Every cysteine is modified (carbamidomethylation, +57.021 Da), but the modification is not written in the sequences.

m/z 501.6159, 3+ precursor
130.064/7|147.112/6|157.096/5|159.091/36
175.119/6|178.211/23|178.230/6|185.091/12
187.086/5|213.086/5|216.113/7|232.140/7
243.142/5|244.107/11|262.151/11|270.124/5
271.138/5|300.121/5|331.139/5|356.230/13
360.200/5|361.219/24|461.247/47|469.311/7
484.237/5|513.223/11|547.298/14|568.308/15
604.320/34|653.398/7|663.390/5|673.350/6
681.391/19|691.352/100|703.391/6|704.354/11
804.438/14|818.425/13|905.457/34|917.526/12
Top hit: ETLK[+114.0429]LISGWVSR
Probability correct: 99%
Alternative assignments: none close
Error: +0.4 ppm
Share of listed intensity explained: 58%
Cleavages seen: 8 of 11
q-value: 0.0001
Protein match: Exportin-1 (XPO1, O14980)
Precursor neutral mass: 1501.826 Da
Residues the ladder does not order: E1-K4
Fragment matches: y1+ 175.12, y2+ 262.15, y3+ 361.22, y4+ 547.30, y5+ 604.32, y6+ 691.35, y7+ 804.44, y8+ 917.53, b2-H2O+ 213.09, b4-H2O+ 568.31, b5-H2O+ 681.39, int GW-CO 216.11, int GW 244.11, int SGW 331.14, int LK[+114.0429] 356.23, int LK[+114.0429]L 469.31, immonium W 159.09

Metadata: Organism: Homo sapiens. The study maps ubiquitylation sites in the ubiquitin ligase mysterin by ubiquitin remnant (K-ε-GG) profiling. HEK293T cells transiently expressed FLAG-tagged wild-type mysterin or its RING finger, RZ finger, ATPase, or combined mutants, or an empty mock control, each in duplicate. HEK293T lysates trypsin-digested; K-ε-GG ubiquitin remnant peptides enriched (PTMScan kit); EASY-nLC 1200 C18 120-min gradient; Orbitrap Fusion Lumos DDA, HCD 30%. The protease here was trypsin. Tandem mass spectra were obtained on Orbitrap Fusion Lumos by means of HCD fragmentation.